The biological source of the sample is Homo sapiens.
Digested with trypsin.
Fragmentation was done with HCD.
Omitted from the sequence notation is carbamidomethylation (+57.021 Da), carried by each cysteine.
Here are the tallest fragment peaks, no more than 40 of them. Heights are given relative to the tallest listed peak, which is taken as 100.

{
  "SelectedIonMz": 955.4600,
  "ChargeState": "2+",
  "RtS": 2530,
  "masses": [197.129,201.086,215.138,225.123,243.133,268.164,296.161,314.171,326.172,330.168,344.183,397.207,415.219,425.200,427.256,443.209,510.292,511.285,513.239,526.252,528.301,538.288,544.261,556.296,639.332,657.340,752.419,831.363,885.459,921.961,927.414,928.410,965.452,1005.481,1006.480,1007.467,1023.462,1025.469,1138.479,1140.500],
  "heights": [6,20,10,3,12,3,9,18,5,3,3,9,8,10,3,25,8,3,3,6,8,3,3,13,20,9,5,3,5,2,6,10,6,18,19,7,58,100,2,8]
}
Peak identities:
- 831.363: y8
- 928.410: y9
- 1025.469: y10
- 513.239: y10++
- 1140.500: y11
- 243.133: b2
- 314.171: b3
- 443.209: b4
- 556.296: b5
- 657.340: b6
- 885.459: b8
- 1007.467: y10-H2O
- 225.123: b2-H2O
- 296.161: b3-H2O
- 425.200: b4-H2O
- 538.288: b5-H2O
- 639.332: b6-H2O
- 752.419: b7-H2O
- 215.138: a2
- 415.219: a4
- 528.301: a5
- 201.086: int(AE)
- 326.172: int(LDP)
- 330.168: int(TLD)
- 344.183: int(EIT)
- 427.256: int(LAEI)
Shortlist:
- ELAEITLDPPPN[Deamidated]CSAGPK | 0.99
PTMs: deamidation on N12
Calculated monoisotopic mass: 1908.9139 Da
Measured neutral mass: 1908.905 Da